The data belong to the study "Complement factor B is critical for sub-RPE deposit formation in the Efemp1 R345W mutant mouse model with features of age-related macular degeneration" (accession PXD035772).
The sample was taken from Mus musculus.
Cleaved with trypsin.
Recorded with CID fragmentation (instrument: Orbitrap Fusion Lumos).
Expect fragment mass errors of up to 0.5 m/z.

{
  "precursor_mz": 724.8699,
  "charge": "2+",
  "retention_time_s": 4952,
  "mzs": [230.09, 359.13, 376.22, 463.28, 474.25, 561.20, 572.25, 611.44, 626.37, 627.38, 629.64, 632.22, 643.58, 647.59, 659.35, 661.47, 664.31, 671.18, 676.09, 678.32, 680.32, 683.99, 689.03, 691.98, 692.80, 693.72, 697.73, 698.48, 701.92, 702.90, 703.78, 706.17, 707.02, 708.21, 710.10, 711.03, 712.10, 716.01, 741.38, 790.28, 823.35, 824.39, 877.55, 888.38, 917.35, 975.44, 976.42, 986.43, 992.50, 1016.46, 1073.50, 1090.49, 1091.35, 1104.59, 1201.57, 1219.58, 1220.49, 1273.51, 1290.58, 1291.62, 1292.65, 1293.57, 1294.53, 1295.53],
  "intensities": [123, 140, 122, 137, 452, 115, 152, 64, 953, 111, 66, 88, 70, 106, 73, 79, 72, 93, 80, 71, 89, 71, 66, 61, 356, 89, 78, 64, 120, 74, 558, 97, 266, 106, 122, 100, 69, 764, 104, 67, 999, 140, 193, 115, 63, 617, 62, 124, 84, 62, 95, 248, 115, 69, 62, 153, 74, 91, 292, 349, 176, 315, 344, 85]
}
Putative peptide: [+229.1629]-EDSFDYSK[+229.1629]
ID confidence: confident, 99%
Mods: a TMT 6/10/11-plex tag on the N-terminus and a TMT 6/10/11-plex tag on K8 | Elemental formula: C59[13C]8H99N11[15N]2O22 | Backbone bonds with an ion: 7 of 7 | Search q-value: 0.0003 | Protein: Tight junction protein 2 (Tjp2, Q9Z0U1) | Position in protein: 986-993 | Order taken from the database: none
Matched peaks: 359.13 [b1], 376.22 [y1], 463.28 [y2], 474.25 [b2], 561.20 [b3], 626.37 [y3], 627.38 [y3 13C], 680.32 [a4], 716.01 [precursor-H2O(2+)], 741.38 [y4], 823.35 [b5], 824.39 [b5 13C], 888.38 [y5], 975.44 [y6], 976.42 [y6 13C], 986.43 [b6], 1073.50 [b7 or y7-NH3], 1090.49 [y7], 1091.35 [y7 13C]